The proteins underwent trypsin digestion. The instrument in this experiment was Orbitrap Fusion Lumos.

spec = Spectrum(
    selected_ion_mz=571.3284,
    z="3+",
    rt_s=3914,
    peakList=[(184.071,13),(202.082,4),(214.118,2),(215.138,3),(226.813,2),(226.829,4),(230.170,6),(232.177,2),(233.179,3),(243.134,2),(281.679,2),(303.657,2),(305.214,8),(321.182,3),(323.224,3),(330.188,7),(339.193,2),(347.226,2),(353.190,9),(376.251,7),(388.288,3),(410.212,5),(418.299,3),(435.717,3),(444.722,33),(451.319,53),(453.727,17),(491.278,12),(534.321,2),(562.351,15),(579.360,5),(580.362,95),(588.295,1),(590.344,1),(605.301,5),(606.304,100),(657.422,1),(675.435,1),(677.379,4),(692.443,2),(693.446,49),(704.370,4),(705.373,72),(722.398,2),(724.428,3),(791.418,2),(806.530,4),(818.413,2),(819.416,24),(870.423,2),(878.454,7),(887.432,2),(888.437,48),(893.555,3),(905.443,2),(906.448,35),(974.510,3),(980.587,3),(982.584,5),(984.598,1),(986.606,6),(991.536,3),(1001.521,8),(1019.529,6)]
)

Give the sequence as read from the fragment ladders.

Taking the precursor at m/z 571.3284 with its charge of 3+, we get a neutral mass of 1710.963 Da.

We read the y series from the C-terminus, starting from water plus a proton (19.018):
y1 451.319: +432.301 = K(+304.21)
y2 580.362: +129.043 = E
y3 693.446: +113.084 = L/I
y4 806.530: +113.084 = L/I
y5 893.555: +87.025 = S
Mass difference, last y ion to MH+: 818.42 = a gap that this step does not resolve

Stepping through the b ions from the N-terminus, beginning from a proton (1.007):
b1 376.251: +375.244 = A with the terminal +304.21
b2 491.278: +115.027 = D
b3 606.304: +115.026 = D
b4 705.373: +99.069 = V
b5 819.416: +114.043 = N
b6 906.448: +87.032 = S
b7 1019.529: +113.081 = L/I
Going from the last b ion to the whole peptide (MH+ minus water): 674.43 = a gap that this step does not resolve

Assigned peptide [+304.2071]-ADDVNSLIEK[+304.2071], theoretical mass 1710.965 Da. The ladders do not distinguish L from I.

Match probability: 99%
Labelled peaks: NS-H2O internal = 184.071; NS internal = 202.082; VN internal = 214.118; IE-CO internal = 215.138; IE internal = 243.134; y2-H2O²⁺ = 281.679; whole tag = 305.214; y3²⁺ = 347.226; b1 = 376.251; y1 = 451.319; b2 = 491.278; y2-H2O = 562.351; y2 = 580.362; b3-H2O = 588.295; b3 = 606.304; y3-H2O = 675.435; a4 = 677.379; y3 = 693.446; b4 = 705.373; a5 = 791.418; y4 = 806.530; b5 = 819.416; a6 = 878.454; b6-H2O = 888.437; y5 = 893.555; b6 = 906.448; a7 = 991.536; b7-H2O = 1001.521; b7 = 1019.529